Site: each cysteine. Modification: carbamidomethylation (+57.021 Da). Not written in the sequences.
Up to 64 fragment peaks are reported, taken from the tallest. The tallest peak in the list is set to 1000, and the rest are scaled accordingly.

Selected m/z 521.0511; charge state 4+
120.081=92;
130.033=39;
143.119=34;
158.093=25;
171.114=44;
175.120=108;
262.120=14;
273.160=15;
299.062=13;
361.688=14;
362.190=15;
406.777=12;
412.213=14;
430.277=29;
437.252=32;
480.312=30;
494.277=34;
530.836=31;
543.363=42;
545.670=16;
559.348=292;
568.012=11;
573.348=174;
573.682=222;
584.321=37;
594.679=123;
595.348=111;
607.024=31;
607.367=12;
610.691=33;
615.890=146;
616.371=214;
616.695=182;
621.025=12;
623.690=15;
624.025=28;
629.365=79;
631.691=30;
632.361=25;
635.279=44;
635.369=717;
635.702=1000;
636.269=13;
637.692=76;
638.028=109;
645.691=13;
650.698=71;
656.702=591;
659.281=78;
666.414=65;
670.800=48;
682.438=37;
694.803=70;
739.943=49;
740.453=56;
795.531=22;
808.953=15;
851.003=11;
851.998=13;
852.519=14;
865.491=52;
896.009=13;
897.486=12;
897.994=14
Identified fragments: y17^3 656.702, y10^2 559.348, y11^2 615.890, y15^3 594.679, y16^3+i 638.028, y1 175.120, F immonium 120.081, y16^3 637.692, y12^2 666.414, y13^2 739.943, b2 171.114, y5 543.363, y6-17 682.438, a2 143.119, y9^2 530.836, y8^2 480.312, y4 430.277, y1-17 158.093, y7-17 795.531, y14^3 545.670, b16^2+i 897.994, y11-17^2 607.367, y7^2 406.777, b16^2 897.486
Ranked matches:
* LGEM[Oxidation]RFTLGTFLRLAALR, probability 99%
Elemental formula: C94H157N27O24S; Theoretical neutral mass: 2080.1616 Da; Matched intensity: 36%; Taxon: Homo sapiens

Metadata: Source species: Homo sapiens. Enzymatic digestion was performed using trypsin. Fragmentation was carried out by HCD.